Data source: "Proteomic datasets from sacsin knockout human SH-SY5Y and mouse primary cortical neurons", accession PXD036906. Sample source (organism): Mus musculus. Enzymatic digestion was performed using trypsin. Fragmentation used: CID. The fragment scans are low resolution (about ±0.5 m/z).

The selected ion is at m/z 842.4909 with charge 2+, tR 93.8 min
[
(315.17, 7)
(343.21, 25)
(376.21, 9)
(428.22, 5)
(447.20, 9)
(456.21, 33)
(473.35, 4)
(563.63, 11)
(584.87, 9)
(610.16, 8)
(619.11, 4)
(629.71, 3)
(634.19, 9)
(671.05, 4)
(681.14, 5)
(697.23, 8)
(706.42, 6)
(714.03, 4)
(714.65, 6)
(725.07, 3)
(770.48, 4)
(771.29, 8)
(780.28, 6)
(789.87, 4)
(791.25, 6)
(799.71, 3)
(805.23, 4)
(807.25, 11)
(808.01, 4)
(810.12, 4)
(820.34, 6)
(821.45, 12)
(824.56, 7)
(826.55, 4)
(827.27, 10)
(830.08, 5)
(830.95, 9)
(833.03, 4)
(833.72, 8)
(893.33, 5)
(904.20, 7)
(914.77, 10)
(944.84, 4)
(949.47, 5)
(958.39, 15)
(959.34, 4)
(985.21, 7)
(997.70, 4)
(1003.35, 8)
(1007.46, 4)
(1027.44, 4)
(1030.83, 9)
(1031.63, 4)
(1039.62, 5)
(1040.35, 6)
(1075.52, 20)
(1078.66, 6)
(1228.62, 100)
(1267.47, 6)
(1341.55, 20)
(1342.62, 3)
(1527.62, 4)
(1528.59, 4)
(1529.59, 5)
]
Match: (tmt)-LLPQVLNAWSTGR
Certainty: near certain
Chemical formula: C74[13C]4H127N20[15N]O20
Calculated mass: 1682.9671 Da
Precursor error: +0.1 ppm
Intensity explained: 41%
From protein: Proline-, glutamic acid- and leucine-rich protein 1 (Pelp1, Q9DBD5)
Location: 402-414
Protein's organism: Mus musculus
Measured neutral mass: 1682.967 Da
Annotation: 791.25 (y7) | 1003.35 (y9) | 1228.62 (y11) | 1341.55 (y12) | 343.21 (b1) | 456.21 (b2) | 780.28 (b5) | 893.33 (b6) | 1007.46 (b7) | 1078.66 (b8) | 428.22 (a2) | 833.72 (precursor-H2O(2+)) | 1342.62 (y12 M+1)